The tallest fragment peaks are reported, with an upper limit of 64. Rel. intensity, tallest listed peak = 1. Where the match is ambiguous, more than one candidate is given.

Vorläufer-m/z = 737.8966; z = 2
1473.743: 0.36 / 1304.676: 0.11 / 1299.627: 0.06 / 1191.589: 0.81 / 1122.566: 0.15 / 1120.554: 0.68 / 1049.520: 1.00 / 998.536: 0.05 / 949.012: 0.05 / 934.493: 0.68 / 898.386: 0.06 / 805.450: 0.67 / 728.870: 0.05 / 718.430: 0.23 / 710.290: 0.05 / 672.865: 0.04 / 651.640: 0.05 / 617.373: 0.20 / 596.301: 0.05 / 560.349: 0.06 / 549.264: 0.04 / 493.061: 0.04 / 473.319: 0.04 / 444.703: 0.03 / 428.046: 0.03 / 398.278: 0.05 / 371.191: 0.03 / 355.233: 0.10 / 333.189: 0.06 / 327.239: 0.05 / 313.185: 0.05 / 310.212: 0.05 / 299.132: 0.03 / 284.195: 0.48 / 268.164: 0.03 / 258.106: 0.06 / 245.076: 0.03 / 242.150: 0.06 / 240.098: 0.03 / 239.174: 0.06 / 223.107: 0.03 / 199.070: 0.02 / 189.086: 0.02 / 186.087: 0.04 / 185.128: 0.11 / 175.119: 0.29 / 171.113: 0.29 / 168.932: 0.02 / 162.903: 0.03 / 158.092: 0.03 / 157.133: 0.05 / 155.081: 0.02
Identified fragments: 175.119 y1+; 473.319 y4+; 560.349 y5+; 617.373 y6+; 805.450 y8+; 934.493 y9+; 1049.520 y10+; 1120.554 y11+; 1191.589 y12+; 596.301 y12++; 1304.676 y13+; 171.113 b2+; 284.195 b3+; 355.233 b4+; 158.092 y1-NH3+; 327.239 a4+; 157.133 internal-LA-CO; 185.128 internal-LA; 189.086 internal-ST; 245.076 internal-DE; 258.106 internal-AAD; 371.191 internal-LAAD
Sequence: GILAADESTGSVAKR
Est. probability: 99%
Chemical formula: C61H107N19O23
Monoisotopic mass: 1473.7787 Da
Precursor error: -0.0 ppm
Neutral mass: 1473.779 Da

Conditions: Recorded for this sample: organism: Carassius carassius. The proteins were cleaved with trypsin. The mass spectrometer used for acquisition was Q Exactive.